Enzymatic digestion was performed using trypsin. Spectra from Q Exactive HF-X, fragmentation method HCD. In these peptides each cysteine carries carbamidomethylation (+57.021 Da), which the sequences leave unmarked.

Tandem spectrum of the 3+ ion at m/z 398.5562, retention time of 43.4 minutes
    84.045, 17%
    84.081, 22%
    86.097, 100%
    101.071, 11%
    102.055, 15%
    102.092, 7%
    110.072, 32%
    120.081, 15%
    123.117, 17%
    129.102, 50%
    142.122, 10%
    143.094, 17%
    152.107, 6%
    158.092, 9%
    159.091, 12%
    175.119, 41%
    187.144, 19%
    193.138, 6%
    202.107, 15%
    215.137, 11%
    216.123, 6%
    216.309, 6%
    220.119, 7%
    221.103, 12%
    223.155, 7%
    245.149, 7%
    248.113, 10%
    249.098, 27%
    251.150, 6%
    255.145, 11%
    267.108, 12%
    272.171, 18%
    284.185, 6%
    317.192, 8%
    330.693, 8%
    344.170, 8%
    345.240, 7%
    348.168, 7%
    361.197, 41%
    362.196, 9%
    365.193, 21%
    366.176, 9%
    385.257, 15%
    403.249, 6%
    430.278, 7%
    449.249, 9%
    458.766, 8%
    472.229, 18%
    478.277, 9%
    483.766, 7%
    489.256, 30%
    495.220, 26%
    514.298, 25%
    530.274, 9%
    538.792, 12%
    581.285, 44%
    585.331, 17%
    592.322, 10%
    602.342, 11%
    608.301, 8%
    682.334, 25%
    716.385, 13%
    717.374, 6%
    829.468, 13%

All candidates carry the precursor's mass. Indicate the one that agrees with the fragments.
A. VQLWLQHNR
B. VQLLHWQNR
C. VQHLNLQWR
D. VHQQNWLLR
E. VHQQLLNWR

C = VQHLNLQWR. Matched b and y ions: 2 for A, 2 for B, 10 for C, 3 for D and 4 for E.

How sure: 0.99
Peak assignments: 84.045 [imm(Q-NH3)] | 86.097 [imm(L/I)] | 101.071 [imm(Q)] | 110.072 [imm(H)] | 158.092 [y1-NH3] | 159.091 [imm(W)] | 175.119 [y1] | 344.170 [y2-NH3] | 348.168 [b3-NH3] | 361.197 [y2] | 365.193 [b3] | 472.229 [y3-NH3] | 478.277 [b4] | 483.766 [y7²⁺] | 489.256 [y3] | 592.322 [b5] | 602.342 [y4] | 716.385 [y5] | 829.468 [y6]